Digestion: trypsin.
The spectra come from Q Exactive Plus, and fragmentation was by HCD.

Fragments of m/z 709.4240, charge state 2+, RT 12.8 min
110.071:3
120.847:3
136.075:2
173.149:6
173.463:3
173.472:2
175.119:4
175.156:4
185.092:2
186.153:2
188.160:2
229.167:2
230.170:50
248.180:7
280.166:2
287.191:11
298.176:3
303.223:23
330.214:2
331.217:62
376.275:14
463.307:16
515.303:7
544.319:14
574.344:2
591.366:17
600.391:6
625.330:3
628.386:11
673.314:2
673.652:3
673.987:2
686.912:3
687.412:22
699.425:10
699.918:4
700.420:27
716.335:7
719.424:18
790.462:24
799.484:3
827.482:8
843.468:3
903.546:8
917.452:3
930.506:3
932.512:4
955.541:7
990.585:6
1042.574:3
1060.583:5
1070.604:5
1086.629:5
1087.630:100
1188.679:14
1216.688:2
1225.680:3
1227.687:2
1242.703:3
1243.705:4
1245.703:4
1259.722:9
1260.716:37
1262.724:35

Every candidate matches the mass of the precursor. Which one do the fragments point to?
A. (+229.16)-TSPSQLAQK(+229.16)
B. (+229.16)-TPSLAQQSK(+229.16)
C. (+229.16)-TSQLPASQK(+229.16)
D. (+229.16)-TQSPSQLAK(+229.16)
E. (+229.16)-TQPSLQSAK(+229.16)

B.

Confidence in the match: very strong, 99%
Fragment matches: 376.275 -> y1, 463.307 -> y2, 591.366 -> y3, 719.424 -> y4, 790.462 -> y5, 903.546 -> y6, 990.585 -> y7, 1087.630 -> y8, 544.319 -> y8²⁺, 331.217 -> b1, 515.303 -> b3, 628.386 -> b4, 699.425 -> b5, 827.482 -> b6, 955.541 -> b7, 1042.574 -> b8, 574.344 -> y3-NH3, 1070.604 -> y8-NH3, 303.223 -> a1, 600.391 -> a4, 799.484 -> a6, 700.420 -> precursor-H2O²⁺, 185.092 -> PS internal, 280.166 -> PSL-H2O internal, 298.176 -> PSL internal, 625.330 -> PSLAQQ internal, 230.170 -> cleaved tag